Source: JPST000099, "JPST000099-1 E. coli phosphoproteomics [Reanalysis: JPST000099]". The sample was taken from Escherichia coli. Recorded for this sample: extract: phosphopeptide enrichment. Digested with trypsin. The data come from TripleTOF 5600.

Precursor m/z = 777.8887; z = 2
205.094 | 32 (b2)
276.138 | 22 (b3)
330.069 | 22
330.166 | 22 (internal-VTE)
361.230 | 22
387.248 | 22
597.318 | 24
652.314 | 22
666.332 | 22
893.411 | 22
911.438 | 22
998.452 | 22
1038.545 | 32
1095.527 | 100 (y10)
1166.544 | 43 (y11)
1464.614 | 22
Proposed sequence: FGAIAGC[Carbamidomethyl]M[Oxidation]VTEGVVK (prob. 90%)
Chemical formula: C67H111N17O21S2
Calculated monoisotopic mass: 1553.7582 Da
Bond coverage: 4 of 14
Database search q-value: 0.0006
Protein match: Translation initiation factor IF-2 (infB, P0A706)
Location: 809-823
Organism: Escherichia coli
Order not fixed by the main ion series: F1-G2, G6-K15